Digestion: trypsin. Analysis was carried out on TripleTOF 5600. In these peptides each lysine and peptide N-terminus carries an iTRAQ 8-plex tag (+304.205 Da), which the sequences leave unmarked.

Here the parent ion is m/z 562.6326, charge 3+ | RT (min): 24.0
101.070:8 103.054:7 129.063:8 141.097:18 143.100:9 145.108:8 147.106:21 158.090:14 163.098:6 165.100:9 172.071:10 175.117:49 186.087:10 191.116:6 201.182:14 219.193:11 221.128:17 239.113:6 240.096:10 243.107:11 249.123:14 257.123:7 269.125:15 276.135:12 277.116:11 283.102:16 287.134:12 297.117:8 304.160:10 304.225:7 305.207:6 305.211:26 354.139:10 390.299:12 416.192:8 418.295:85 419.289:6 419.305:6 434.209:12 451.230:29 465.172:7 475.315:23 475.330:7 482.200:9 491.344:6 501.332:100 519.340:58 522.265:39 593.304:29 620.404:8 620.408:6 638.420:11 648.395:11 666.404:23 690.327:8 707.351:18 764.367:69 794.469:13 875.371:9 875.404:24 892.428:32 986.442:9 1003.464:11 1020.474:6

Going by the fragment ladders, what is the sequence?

The neutral mass of the precursor (m/z 562.6326, 3+) is 1684.876 Da.

y ions, from the C-terminus, starting at water plus a proton (19.018):
y1 175.117: +156.099 = R
y2 304.160: +129.043 = E
y3 451.230: +147.070 = F
y4 522.265: +71.035 = A
y5 593.304: +71.039 = A
y6 707.351: +114.047 = N
y7 764.367: +57.016 = G
y8 892.428: +128.061 = Q
y9 1020.474: +128.046 = Q
Intact peptide (MH+) less the final y ion: 665.41 = a gap that this step does not resolve

b ions, from the N-terminus, starting at a proton (1.007):
b1 418.295: +417.288 = L/I with the terminal +304.21
b2 519.340: +101.045 = T
b3 666.404: +147.064 = F
b4 794.469: +128.065 = Q

The match is LTFQQGNAAFER (calculated mass 1684.884 Da). Note that the steps do not separate L from I.

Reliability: confident, 99%
Interpreted peaks: 175.117 y(1); 304.160 y(2); 451.230 y(3); 522.265 y(4); 593.304 y(5); 707.351 y(6); 764.367 y(7); 892.428 y(8); 1020.474 y(9); 418.295 b(1); 519.340 b(2); 666.404 b(3); 794.469 b(4); 158.090 y(1)-NH3; 287.134 y(2)-NH3; 434.209 y(3)-NH3; 690.327 y(6)-NH3; 875.404 y(8)-NH3; 1003.464 y(9)-NH3; 501.332 b(2)-H2O; 648.395 b(3)-H2O; 390.299 a(1); 491.344 a(2); 638.420 a(3); 172.071 internal-GN; 186.087 internal-QG; 221.128 internal-TF-CO; 243.107 internal-GNA; 249.123 internal-TF; 257.123 internal-QQ; 276.135 internal-FQ; 277.116 internal-FE; 101.070 imm. Q; 305.211 whole tag